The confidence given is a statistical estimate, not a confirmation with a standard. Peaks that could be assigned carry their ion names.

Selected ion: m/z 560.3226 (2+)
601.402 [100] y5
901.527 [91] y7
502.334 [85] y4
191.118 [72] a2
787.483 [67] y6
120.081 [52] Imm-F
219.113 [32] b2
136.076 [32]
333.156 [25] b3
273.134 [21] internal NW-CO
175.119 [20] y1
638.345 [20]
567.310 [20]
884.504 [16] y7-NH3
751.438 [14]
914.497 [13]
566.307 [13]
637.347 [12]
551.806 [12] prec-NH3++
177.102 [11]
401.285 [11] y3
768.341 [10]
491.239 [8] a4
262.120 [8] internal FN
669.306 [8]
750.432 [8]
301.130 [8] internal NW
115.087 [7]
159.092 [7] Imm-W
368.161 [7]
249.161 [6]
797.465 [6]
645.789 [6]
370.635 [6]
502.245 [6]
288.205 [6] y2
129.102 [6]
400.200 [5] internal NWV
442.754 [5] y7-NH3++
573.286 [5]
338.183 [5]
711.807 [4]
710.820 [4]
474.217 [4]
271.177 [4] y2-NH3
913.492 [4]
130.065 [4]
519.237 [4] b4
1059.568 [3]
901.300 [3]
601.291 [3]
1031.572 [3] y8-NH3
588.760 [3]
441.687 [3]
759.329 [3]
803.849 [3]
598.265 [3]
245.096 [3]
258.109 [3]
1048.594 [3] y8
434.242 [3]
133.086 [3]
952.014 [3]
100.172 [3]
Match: AFNWVTLLR
Confidence: 0.99
PTMs: none; Elemental formula: C54H82N14O12; Calculated monoisotopic mass: 1118.6237 Da; Error: +6.2 ppm; Matched intensity: 70%; Backbone bonds with an ion: 8 of 8; Protein's organism: Cellulophaga lytica; Observed mass: 1118.631 Da; Order taken from the database: none
Likely interfering peptide: GFYLAPFFR, charge 2, m/z 559.30; its peaks: 368.161 b3, 566.307 y4, 637.347 y5, 750.432 y6, 913.492 y7

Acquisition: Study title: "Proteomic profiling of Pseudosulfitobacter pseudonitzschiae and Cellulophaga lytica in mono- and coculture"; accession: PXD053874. Species in the dataset: Cellulophaga lytica and Pseudosulfitobacter pseudonitzschiae. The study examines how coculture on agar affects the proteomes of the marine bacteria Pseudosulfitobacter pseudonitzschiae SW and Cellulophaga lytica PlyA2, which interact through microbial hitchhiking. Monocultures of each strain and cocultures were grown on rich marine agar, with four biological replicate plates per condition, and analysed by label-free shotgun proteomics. Conditions of this sample: material: cells from agar colonies; medium: RMAR agar (1.2% agar). Protein cleavage by trypsin. Run on Orbitrap Exploris 480, fragmented with HCD.